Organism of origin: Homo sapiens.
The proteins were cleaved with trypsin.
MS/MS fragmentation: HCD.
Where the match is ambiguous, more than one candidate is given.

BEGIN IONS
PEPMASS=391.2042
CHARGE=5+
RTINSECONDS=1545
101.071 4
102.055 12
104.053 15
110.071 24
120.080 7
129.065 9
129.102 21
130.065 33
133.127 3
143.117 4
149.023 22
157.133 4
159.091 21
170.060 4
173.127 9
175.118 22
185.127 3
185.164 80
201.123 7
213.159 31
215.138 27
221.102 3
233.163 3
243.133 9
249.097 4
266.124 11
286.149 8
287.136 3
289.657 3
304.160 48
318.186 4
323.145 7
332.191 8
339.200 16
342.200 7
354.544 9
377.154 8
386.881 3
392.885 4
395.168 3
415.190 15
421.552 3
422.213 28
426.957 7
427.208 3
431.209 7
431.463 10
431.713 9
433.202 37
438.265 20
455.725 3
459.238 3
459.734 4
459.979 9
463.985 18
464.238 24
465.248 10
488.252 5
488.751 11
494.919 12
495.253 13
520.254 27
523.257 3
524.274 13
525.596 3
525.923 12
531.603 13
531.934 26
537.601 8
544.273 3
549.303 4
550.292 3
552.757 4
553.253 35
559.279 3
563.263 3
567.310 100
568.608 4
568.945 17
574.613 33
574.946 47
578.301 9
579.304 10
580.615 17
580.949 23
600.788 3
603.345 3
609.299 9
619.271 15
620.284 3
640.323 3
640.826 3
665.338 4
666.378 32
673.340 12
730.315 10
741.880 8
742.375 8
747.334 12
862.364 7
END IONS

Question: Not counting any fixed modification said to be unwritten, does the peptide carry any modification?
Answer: No, none.

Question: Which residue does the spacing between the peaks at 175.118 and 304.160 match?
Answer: The two peaks differ by 129.042; this matches glutamate (E), residue mass 129.043.

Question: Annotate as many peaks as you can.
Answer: 175.12 -> y(1); 304.16 -> y(2); 433.20 -> y(3); 619.27 -> y(4); 747.33 -> y(5); 862.36 -> y(6); 552.76 -> y(8)^2; 609.30 -> y(9)^2; 673.34 -> y(10)^2; 741.88 -> y(11)^2; 494.92 -> y(11)^3; 537.60 -> y(12)^3; 580.62 -> y(13)^3; 213.16 -> b(2); 342.20 -> b(3); 603.35 -> b(10)^2; 550.29 -> b(13)^3; 286.15 -> y(2)-H2O; 287.14 -> y(2)-NH3; 415.19 -> y(3)-H2O; 730.32 -> y(5)-NH3; 600.79 -> y(9)-NH3^2; 185.16 -> a(2); 488.75 -> prec^4; 377.15 -> internal EQH-H2O; 395.17 -> internal EQH; 523.26 -> internal EQHK; 101.07 -> imm(Q); 102.06 -> imm(E); 110.07 -> imm(H); 159.09 -> imm(W); 495.25 -> y(11)^3 13C; 580.95 -> y(13)^3 13C; 742.38 -> y(11)^2 13C

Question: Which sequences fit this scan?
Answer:
#1 VLEQHKLNKDQWEER (0.99)

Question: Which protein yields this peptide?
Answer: Moesin (MSN, P26038), residues 157 to 171.

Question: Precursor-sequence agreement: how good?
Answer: Taking 391.2055 as the calculated m/z, the error equals -3.4 ppm.

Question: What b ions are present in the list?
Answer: b2, b3, b10 and b13.

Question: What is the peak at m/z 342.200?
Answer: Ion: b(3). m/z: 342.200. Corresponds to the first 3 residues (VLE), charge 1+.